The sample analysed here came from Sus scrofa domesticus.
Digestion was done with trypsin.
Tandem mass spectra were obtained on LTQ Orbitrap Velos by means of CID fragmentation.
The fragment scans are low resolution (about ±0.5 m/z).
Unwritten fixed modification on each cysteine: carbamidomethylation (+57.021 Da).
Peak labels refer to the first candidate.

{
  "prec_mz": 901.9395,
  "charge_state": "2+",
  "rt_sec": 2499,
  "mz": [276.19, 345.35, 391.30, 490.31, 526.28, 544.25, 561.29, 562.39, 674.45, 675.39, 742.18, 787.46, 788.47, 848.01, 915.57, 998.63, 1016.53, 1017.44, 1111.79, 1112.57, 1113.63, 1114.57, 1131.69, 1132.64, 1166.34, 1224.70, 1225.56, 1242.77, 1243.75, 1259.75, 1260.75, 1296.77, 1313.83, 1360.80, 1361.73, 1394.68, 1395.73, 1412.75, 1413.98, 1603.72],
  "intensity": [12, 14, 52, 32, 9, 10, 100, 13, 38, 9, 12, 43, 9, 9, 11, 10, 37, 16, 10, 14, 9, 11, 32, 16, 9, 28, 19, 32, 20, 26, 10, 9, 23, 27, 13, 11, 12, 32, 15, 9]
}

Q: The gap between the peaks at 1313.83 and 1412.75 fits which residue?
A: The gap is 98.92, which matches valine (V), residue mass 99.07.

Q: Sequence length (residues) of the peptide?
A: The peptide has 16 residues.

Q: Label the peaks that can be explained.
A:
ion	m/z
y2	276.19
y3	391.30
y4	490.31
y5	561.29
y6	674.45
y8	915.57
y10	1131.69
y11	1259.75
y12	1360.80
b5	544.25
b11	1242.77
b12	1313.83
b13	1412.75
y10-NH3	1114.57
b5-H2O	526.28
b10-NH3	1112.57
b11-H2O	1224.70
b12-NH3	1296.77
b13-NH3	1395.73
b7 or y7	787.46
y9-H2O or b9-H2O	998.63
b9 or y9	1016.53
y5 isotope	562.39
y6 isotope	675.39
y10 isotope	1132.64
b11-H2O isotope	1225.56
b11 isotope	1243.75
y11 isotope	1260.75
y12 isotope	1361.73

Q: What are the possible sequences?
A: AQDQTQDTQLIAVDEK [almost certain]

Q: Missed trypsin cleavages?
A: No, none.

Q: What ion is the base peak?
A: The peak at m/z 561.29 belongs to y5, i.e. the last 5 residues (AVDEK), charge 1+.

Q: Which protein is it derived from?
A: NADH dehydrogenase [ubiquinone] iron-sulfur protein 4, mitochondrial (NDUFS4, A0A8D0M4K1), residues 43 to 58 (other genes whose proteins hold it: 3).